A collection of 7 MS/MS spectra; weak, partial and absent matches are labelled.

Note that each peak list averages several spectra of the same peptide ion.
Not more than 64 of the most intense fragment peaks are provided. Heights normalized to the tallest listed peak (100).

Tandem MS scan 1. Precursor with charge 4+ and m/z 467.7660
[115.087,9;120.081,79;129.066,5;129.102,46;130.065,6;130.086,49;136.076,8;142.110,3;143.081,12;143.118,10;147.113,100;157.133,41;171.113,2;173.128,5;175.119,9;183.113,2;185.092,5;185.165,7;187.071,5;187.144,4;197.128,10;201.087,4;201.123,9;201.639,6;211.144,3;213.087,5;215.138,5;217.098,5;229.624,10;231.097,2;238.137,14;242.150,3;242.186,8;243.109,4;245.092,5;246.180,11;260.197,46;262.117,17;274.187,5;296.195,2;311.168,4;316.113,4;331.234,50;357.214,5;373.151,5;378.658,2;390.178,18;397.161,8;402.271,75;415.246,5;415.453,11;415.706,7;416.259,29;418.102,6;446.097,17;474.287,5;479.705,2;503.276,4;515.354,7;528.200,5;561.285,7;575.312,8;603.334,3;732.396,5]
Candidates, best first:
1) IAAAC(+57.02)GEDKRPAILAALK, fairly confident, 90%
Modifications: carbamidomethylation on C5
Calculated monoisotopic mass: 1867.0350 Da
Explained intensity: 52%
Fragment ions: 115.087 [int. AA-CO], 129.102 [y1-H2O], 130.086 [y1-NH3], 143.081 [int. AA], 147.113 [y1], 157.133 [a2], 187.071 [int. GE], 201.639 [y4^2+], 242.186 [y2-H2O], 260.197 [y2], 331.234 [y3], 402.271 [y4], 515.354 [y5]

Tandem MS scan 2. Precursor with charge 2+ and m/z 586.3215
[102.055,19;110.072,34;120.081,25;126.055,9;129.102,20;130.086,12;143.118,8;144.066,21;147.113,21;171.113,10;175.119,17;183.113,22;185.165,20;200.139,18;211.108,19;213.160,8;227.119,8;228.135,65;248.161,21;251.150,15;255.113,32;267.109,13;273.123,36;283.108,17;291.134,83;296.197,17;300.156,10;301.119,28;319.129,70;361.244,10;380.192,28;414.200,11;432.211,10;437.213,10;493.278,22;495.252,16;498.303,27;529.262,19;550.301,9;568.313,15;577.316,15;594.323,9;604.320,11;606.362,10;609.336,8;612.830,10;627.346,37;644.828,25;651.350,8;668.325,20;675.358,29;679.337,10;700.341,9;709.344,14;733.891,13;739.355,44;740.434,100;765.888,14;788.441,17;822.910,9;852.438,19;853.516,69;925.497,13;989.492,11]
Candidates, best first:
1) (+42.01)-EFILEHLTK, confident, 99%
Modifications: acetylation on the N-terminus
Calculated monoisotopic mass: 1170.6285 Da
Explained intensity: 51%
Fragment ions: 102.055 [imm E], 110.072 [imm H], 120.081 [imm F], 129.102 [y1-H2O], 130.086 [y1-NH3], 144.066 [a1], 147.113 [y1], 248.161 [y2], 251.150 [int. HL], 267.109 [int. EH], 291.134 [a2], 301.119 [b2-H2O], 319.129 [b2], 361.244 [y3], 380.192 [int. LEH], 414.200 [b3-H2O], 432.211 [b3], 493.278 [int. ILEH], 498.303 [y4], 577.316 [precursor-H2O^2+], 609.336 [y5-H2O], 627.346 [y5], 740.434 [y6], 853.516 [y7]

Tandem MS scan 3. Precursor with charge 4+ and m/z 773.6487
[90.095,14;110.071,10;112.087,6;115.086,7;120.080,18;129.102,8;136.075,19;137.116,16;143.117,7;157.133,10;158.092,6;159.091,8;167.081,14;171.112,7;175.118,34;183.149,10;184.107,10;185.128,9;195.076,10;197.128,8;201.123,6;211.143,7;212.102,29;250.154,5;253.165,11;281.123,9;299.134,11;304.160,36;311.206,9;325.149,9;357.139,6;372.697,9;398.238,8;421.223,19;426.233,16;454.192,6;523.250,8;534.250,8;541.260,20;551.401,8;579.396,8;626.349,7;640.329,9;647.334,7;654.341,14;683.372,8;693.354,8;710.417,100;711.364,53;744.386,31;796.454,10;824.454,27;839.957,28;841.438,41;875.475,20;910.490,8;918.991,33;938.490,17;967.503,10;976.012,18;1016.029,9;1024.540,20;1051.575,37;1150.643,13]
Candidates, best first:
1) (+58.01)-AIMASDLGLNPNSAGSDIRVPLPPLTEER, confident, 99%
Modifications: carboxymethylation on the N-terminus
Calculated monoisotopic mass: 3090.5656 Da
Explained intensity: 59%
Fragment ions: 112.087 [imm R-NH3], 143.117 [int. LG-CO], 158.092 [y1-NH3], 171.112 [int. LG], 175.118 [y1], 183.149 [int. PL-CO], 184.107 [int. NP-CO], 197.128 [int. VP], 211.143 [int. PL], 212.102 [int. NP], 281.123 [int. PNS-H2O], 299.134 [int. PNS], 304.160 [y2], 372.697 [y6^2+], 398.238 [int. LGLN], 421.223 [y7^2+], 534.250 [y4], 647.334 [y5], 710.417 [y12^2+], 744.386 [y6], 839.957 [y15^2+], 841.438 [y7], 875.475 [y16^2+], 918.991 [y17^2+], 967.503 [y18-NH3^2+], 976.012 [y18^2+], 1016.029 [y19-NH3^2+], 1024.540 [y19^2+], 1051.575 [y9], 1150.643 [y10]

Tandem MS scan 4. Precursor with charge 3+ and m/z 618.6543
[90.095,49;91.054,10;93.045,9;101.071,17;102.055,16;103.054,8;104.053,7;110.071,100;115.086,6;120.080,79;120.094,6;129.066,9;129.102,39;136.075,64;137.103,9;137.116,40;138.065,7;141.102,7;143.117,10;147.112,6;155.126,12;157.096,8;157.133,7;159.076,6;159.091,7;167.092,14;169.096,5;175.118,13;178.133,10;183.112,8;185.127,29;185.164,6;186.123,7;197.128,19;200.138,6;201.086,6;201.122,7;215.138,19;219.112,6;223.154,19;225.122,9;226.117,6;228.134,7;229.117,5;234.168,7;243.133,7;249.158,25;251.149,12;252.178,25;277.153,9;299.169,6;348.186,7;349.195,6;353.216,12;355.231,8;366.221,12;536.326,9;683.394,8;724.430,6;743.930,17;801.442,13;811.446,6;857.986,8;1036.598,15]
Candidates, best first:
1) EIGVETGGSNVQFAVNPK(+8.01), fairly confident, 90%
Modifications: a heavy SILAC label on K18
Calculated monoisotopic mass: 1852.9410 Da
Explained intensity: 28%
Fragment ions: 101.071 [imm Q], 102.055 [a1], 120.080 [imm F], 137.116 [y1-H2O], 155.126 [y1], 215.138 [a2], 225.122 [b2-H2O], 234.168 [y2-H2O], 243.133 [b2], 252.178 [y2], 349.195 [y3-NH3], 366.221 [y3], 536.326 [y5], 683.394 [y6], 811.446 [y7]

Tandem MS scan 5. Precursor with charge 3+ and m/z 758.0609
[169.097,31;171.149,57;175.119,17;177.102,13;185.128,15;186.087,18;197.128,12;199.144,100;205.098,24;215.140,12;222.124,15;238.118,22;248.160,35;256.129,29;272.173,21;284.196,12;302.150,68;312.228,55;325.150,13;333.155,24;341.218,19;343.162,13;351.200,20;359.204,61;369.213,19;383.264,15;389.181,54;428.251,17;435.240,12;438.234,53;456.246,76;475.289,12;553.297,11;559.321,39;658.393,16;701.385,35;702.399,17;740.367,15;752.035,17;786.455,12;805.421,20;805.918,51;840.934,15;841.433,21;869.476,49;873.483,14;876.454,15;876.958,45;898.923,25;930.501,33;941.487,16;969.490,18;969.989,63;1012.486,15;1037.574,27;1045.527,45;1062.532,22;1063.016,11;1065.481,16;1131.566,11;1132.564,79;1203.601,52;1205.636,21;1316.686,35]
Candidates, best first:
1) FS(+86.00)PGQRVVLASNGSQVTVSPR, confident, 99%
Modifications: malonylation on S2
Calculated monoisotopic mass: 2271.1608 Da
Explained intensity: 12%
Fragment ions: 175.119 [y1], 272.173 [y2], 359.204 [y3], 559.321 [y5], 658.393 [y6], 786.455 [y7], 873.483 [y8], 930.501 [y9], 1131.566 [y11]

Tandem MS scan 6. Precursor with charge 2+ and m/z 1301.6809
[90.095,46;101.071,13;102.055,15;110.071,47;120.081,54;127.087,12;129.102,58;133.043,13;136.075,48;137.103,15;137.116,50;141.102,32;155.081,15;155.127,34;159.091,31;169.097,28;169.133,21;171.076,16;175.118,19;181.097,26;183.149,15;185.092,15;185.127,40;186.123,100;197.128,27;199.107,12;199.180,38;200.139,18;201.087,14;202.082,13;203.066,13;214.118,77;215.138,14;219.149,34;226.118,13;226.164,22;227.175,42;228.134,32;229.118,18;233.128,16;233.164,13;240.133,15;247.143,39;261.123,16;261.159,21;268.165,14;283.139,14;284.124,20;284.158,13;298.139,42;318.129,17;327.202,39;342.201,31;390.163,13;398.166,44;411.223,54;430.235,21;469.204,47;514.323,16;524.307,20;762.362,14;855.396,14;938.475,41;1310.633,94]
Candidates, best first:
1) LIDSIIPEPLGGAHR(+0.98)NPEAMAASLK(+0.98), tentative, 55%
2) anything else, tentative, 45%
Fragment ions: 102.055 [imm E], 110.071 [imm H], 199.180 [a2], 227.175 [b2], 342.201 [b3], 411.223 [b4-H2O], 524.307 [b5-H2O]

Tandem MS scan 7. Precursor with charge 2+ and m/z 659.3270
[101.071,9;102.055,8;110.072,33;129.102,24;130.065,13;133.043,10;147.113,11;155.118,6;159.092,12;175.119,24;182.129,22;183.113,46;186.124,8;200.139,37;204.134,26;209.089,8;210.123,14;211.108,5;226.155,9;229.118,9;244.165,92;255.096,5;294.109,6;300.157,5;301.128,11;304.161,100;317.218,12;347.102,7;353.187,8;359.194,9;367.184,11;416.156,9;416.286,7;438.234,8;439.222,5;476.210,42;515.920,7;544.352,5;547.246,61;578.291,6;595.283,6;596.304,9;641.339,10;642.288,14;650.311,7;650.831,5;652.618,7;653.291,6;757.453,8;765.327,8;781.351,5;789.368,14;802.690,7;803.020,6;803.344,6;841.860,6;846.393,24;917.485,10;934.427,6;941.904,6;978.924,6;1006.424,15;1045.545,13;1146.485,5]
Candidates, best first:
1) ET(+42.01)GAC(+57.02)NVQVIGK, fairly confident, 90%
Modifications: acetylation on T2 and carbamidomethylation on C5
Calculated monoisotopic mass: 1316.6395 Da
Explained intensity: 16%
Fragment ions: 101.071 [imm Q], 102.055 [a1], 129.102 [y1-H2O], 133.043 [imm C(cam)], 147.113 [y1], 186.124 [y2-H2O], 204.134 [y2], 255.096 [b2-H2O], 317.218 [y3], 416.286 [y4], 757.453 [y7], 917.485 [y8], 1045.545 [y10]

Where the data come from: The sample material stems from Escherichia coli. The method of fragmentation was HCD.